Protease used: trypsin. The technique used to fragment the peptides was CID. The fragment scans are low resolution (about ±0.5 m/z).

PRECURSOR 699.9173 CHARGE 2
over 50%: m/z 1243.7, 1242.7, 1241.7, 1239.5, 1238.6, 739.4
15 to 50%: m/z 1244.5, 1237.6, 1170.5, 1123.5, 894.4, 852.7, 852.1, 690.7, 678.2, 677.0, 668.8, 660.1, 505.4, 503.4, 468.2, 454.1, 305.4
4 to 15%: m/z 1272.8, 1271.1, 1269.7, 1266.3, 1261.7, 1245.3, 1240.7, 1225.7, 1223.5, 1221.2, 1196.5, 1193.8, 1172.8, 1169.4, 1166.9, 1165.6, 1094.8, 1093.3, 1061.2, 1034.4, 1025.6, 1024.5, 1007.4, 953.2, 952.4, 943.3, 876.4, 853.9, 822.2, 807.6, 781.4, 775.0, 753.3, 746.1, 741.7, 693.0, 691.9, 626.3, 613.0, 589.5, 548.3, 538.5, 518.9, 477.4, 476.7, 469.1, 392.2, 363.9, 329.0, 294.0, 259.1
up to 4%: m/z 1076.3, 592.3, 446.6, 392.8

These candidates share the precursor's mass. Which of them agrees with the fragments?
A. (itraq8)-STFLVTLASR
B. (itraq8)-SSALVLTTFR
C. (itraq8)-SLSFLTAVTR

(itraq8)-SLSFLTAVTR, option C. Matches among the b and y ions: 7 for A, 2 for B and 13 for C.

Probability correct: 99%
Peak identities:
y(2)-NH3+ 259.1
b(1)+ 392.2
a(2)+ 477.4
b(2)+ 505.4
b(3)+ 592.3
precursor-H2O++ 690.7
b(4)+ 739.4
y(7)+ 807.6
y(8)-H2O+ 876.4
y(8)+ 894.4
b(7)+ 1024.5
b(8)+ 1123.5